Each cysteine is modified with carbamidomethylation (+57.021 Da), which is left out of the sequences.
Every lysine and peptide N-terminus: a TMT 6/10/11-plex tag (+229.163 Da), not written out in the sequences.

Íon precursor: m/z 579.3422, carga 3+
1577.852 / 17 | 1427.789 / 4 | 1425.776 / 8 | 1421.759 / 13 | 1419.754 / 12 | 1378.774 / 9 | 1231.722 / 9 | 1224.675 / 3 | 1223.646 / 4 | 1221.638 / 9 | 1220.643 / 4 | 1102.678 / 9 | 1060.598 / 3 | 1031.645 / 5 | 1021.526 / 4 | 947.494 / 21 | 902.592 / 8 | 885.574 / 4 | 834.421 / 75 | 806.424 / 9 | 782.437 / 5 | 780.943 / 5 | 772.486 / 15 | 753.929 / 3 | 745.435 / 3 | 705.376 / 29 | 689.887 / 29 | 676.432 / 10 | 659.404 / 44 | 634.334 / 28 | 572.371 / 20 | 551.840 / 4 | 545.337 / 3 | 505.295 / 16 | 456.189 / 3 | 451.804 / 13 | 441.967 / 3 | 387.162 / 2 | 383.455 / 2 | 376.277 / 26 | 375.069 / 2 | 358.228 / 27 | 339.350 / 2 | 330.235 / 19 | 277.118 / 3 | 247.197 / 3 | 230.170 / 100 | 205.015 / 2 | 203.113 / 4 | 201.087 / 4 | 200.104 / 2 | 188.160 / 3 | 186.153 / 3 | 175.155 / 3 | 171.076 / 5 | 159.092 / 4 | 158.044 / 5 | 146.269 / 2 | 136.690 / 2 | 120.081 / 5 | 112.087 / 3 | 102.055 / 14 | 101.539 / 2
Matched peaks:
376.277 → y1 +K
676.432 → y4 +SGR
902.592 → y6 +LL
451.804 → y6^2
1031.645 → y7 +E
1102.678 → y8 +A
551.840 → y8^2
1231.722 → y9 +E
1378.774 → y10 +F
689.887 → y10^2
358.228 → b1 +Q
505.295 → b2 +F
634.334 → b3 +E
705.376 → b4 +A
834.421 → b5 +E
947.494 → b6 +L
1060.598 → b7 +L
572.371 → y3-NH3
659.404 → y4-NH3
772.486 → y5-NH3
885.574 → y6-NH3
330.235 → a1
806.424 → a5
201.087 → int EA
277.118 → int FE
102.055 → immonium E
112.087 → immonium R-NH3
120.081 → immonium F
230.170 → whole tag
Proposed peptides:
- QFEAELLSGRK - very strong
Chemical formula: C72[13C]8H132N18[15N]2O22; Theoretical neutral mass: 1735.0034 Da; Mass error: +0.8 ppm; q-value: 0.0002; From protein: Pyridoxal kinase (PDXK, O00764); Protein positions: 151-161; Protein's organism: Homo sapiens; Precursor neutral mass: 1735.005 Da; Order not fixed by the main ion series: S8-R10

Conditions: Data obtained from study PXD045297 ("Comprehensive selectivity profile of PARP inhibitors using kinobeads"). The origin of the sample is Homo sapiens. Experimental condition: material: lysate mix of HEK293, K-562, HepG2 cells and placenta; method: kinobeads pull-down, TMT labelled. Proteins were subjected to digestion with trypsin.